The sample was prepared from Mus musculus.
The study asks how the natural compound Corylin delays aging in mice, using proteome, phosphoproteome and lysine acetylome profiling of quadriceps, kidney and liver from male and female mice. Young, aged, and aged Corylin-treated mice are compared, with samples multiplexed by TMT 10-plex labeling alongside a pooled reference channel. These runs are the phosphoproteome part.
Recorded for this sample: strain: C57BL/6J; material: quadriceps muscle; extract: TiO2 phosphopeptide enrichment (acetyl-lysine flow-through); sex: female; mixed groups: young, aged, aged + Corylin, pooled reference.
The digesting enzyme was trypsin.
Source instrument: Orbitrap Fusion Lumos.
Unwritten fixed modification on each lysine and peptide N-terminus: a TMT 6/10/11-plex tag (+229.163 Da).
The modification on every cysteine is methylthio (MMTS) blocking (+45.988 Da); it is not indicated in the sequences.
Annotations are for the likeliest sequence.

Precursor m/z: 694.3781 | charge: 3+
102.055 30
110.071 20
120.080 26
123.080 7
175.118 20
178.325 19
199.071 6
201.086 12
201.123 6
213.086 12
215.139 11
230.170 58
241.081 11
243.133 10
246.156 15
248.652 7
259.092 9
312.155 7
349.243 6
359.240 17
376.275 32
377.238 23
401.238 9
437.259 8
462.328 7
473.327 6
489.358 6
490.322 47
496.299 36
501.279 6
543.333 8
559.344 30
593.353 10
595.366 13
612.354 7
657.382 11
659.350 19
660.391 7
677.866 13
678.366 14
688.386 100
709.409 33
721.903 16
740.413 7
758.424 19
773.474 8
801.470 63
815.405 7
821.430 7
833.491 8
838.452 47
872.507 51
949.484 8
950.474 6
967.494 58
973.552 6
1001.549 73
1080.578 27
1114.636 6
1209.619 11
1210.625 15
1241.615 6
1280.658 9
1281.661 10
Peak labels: {"175.118": "y1 +R", "246.156": "y2 +A", "359.240": "y3 +L", "496.299": "y4 +H", "248.652": "y4(2+)", "595.366": "y5 +V", "709.409": "y6 +N", "838.452": "y7 +E", "967.494": "y8 +E", "1080.578": "y9 +L", "377.238": "b1 +F", "490.322": "b2 +L", "1001.549": "b7", "1114.636": "b8 +L", "821.430": "y7-NH3", "949.484": "y8-H2O", "950.474": "y8-NH3", "559.344": "b3-H2O", "801.470": "b5-H2O", "872.507": "b6-H2O", "349.243": "a1", "462.328": "a2", "973.552": "a7", "201.123": "int(LS)", "215.139": "int(EL-CO)", "241.081": "int(EE-H2O)", "243.133": "int(EL)", "259.092": "int(EE)", "102.055": "immonium E", "110.071": "immonium H", "120.080": "immonium F", "230.170": "cleaved tag"}
Top candidate: FLSELAQ[-17.0265]LEENVHLAR
Match confidence: 70%
Could also be: anything else (30%)